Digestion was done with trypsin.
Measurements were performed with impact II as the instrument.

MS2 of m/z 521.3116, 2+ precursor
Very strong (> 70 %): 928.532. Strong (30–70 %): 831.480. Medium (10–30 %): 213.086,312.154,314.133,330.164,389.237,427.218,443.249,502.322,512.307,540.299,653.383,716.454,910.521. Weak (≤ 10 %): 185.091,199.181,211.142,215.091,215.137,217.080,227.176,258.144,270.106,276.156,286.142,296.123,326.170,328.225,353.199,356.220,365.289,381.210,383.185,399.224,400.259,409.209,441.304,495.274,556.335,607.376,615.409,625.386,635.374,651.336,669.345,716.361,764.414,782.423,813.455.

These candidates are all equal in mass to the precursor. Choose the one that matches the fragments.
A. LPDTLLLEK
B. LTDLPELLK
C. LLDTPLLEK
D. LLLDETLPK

It's A: LPDTLLLEK.

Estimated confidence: very strong, 99%
Assignments: 928.532 [y8], 831.480 [y7], 716.454 [y6], 213.086 [int PD], 427.218 [b4], 314.133 [int PDT], 540.299 [b5], 512.307 [p-H2O 2+], 910.521 [y8-H2O], 389.237 [y3], 330.164 [int DTL], 502.322 [y4], 653.383 [b6], 443.249 [int DTLL], 312.154 [int DTL-H2O], 258.144 [y2-H2O], 399.224 [a4], 615.409 [y5], 276.156 [y2], 185.091 [int PD-CO], 409.209 [b4-H2O], 328.225 [int TLL], 635.374 [b6-H2O], 625.386 [a6], 227.176 [int LL], 217.080 [int DT], 296.123 [int PDT-H2O], 199.181 [int LL-CO], 211.142 [b2], 215.137 [int TL], 356.220 [int LLE], 326.170 [b3], 441.304 [int TLLL]